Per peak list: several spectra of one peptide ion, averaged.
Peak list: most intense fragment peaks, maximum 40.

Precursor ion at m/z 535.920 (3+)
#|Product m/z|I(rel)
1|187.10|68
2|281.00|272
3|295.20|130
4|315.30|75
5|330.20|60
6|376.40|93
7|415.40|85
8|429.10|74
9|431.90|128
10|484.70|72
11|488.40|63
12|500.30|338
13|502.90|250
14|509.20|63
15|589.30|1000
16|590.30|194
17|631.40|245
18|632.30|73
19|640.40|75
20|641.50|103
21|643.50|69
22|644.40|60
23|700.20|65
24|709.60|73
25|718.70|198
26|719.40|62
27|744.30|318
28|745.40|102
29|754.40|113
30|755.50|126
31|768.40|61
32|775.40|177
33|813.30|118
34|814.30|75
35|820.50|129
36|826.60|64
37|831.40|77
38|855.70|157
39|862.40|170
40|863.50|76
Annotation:
m/z 589.30: y5
m/z 295.20: y5²⁺
m/z 775.40: y6 +W
m/z 862.40: y7 +S
m/z 431.90: y7²⁺
m/z 488.40: y8²⁺ +I
m/z 718.70: y12²⁺
m/z 429.10: b4
m/z 500.30: b5 +A
m/z 631.40: b6 +M
m/z 744.30: b7 +I
m/z 831.40: b8 +S
m/z 509.20: b9²⁺ +W
m/z 590.30: y5 iso1
m/z 632.30: b6 iso1
m/z 745.40: b7 iso1
m/z 863.50: y7 iso1
Sequences that fit:
#1 AVEEAMISWPESEK | 99%
Mods: none
Calculated monoisotopic mass: 1604.7392 Da
Matched intensity: 60%
Backbone bonds with an ion: 7 of 13
Protein: Putative glycine--tRNA ligase (grs1, Q10179)
Location: 437-450
Residues whose order the peaks leave open: A1-V2, P10-K14

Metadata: The sample was sourced from Schizosaccharomyces pombe. Dissociation method: CID. The fragment scans are low resolution (about ±0.5 m/z).